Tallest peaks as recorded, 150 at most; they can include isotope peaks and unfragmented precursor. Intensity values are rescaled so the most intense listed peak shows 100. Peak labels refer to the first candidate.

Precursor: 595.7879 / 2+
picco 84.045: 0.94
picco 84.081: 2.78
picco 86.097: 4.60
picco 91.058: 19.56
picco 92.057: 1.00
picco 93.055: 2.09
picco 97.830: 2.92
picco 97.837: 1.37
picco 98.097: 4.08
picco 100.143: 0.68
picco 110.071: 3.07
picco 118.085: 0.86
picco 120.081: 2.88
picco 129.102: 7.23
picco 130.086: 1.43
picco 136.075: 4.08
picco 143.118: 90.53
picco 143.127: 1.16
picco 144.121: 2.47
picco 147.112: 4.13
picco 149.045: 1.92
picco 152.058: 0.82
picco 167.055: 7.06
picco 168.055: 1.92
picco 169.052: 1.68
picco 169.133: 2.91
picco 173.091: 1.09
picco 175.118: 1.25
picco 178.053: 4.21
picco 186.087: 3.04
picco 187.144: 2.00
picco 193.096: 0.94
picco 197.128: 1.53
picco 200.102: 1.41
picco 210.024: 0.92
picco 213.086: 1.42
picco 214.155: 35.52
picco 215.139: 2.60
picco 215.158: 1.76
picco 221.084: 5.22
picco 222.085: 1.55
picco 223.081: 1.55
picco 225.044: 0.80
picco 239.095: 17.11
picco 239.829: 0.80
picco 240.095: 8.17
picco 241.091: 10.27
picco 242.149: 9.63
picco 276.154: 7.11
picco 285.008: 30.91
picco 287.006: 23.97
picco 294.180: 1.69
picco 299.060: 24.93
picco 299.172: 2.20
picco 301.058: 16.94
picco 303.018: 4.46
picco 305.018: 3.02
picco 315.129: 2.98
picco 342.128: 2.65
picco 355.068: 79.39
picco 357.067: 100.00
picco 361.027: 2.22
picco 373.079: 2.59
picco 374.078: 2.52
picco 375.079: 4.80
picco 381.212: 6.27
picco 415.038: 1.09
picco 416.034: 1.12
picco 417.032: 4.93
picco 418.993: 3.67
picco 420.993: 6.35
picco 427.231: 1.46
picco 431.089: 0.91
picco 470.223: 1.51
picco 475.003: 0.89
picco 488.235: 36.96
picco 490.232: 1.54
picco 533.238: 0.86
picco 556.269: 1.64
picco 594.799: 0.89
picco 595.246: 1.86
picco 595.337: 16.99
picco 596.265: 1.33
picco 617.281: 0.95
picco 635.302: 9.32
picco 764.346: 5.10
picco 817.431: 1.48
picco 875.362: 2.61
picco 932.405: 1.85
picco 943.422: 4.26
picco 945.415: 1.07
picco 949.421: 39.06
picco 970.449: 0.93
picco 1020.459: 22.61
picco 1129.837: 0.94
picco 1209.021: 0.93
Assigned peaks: 84.045 is imm. E-H2O, 84.081 is imm. K-NH3, 86.097 is imm. L/I, 120.081 is imm. F, 129.102 is y1-H2O+, 130.086 is y1-NH3+, 143.118 is a1+, 144.121 is a1+ iso1, 147.112 is y1+, 214.155 is a2+, 215.158 is a2+ iso1, 242.149 is b2+, 276.154 is y2+, 299.172 is b3+, 315.129 is internal-GQE, 342.128 is internal-PDE, 427.231 is b4+, 470.223 is y4-H2O+, 488.235 is y4+, 556.269 is b5+, 617.281 is y5-H2O+, 635.302 is y5+, 764.346 is y6+, 932.405 is y8-NH3+, 949.421 is y8+, 1020.459 is y9+
Matches:
1) [Carbamidomethyl]-IAGQEFPDEK, probability 90%
PTMs: carbamidomethylation on the N-terminus; Share of listed intensity explained: 38%; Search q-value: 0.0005; Protein: Uncharacterized lipoprotein YddW, UPF0748 family (SAMN05444388_102369, A0A1M5J3A6); Location: 198-207; Protein's organism: Flavobacterium johnsoniae; Order taken from the database: P7-D8

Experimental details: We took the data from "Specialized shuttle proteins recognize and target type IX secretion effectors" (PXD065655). The analysed material came from Flavobacterium johnsoniae. Conditions of this sample: strain: CJ1827 (streptomycin-resistant derivative of ATCC 17061); material: cell lysate; medium: Casitone Yeast Extract (CYE); extract: anti-GFP co-immunoprecipitation after DSSO cross-linking. Proteins were subjected to digestion with trypsin. Analysis was carried out on Q Exactive Plus. Processing: isotope clusters collapsed and converted to charge 1; other peaks left as measured.